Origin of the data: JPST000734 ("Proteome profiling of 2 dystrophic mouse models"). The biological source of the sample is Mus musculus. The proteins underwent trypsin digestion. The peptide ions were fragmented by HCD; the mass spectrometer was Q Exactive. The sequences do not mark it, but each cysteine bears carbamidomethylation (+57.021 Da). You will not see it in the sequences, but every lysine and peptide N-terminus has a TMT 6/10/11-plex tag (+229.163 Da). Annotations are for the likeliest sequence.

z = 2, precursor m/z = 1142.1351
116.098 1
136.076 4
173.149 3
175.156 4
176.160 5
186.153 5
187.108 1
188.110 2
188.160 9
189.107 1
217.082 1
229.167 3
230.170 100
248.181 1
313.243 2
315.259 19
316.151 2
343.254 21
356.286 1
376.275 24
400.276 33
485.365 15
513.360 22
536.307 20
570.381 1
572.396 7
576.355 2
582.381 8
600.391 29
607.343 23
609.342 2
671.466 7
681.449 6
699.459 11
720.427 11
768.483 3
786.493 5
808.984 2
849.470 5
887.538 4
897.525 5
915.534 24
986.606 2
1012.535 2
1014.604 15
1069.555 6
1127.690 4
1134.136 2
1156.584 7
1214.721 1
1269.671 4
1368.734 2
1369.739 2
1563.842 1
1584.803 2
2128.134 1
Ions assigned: 136.08 (Imm-Y); 187.11 (int(SV)); 217.08 (int(SE)); 230.17 (intact tag); 315.26 (a1+); 316.15 (int(VSE)); 343.25 (b1+); 376.28 (y1+); 400.28 (b2+); 485.37 (a3+); 513.36 (b3+); 536.31 (y2+); 572.40 (a4+); 582.38 (b4-H2O+); 600.39 (b4+); 607.34 (y3+); 671.47 (a5+); 681.45 (b5-H2O+); 699.46 (b5+); 720.43 (y4+); 768.48 (b6-H2O+); 786.49 (b6+); 849.47 (y5+); 887.54 (a7+); 897.53 (b7-H2O+); 915.53 (b7+); 986.61 (a8+); 1012.54 (y6+); 1014.60 (b8+); 1069.56 (y7+); 1127.69 (b9+); 1156.58 (y8+); 1214.72 (b10+); 1269.67 (y9+); 1368.73 (y10+); 1369.74 (y10+ isotope); 1563.84 (b13+); 1584.80 (y12+)
Peptide call: IGLSVSEVISGYEIACK (secure)
Modifications: only the fixed ones | Intensity explained: 91% | Bonds covered: 16 of 16 | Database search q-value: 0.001 | Observed mass: 2282.256 Da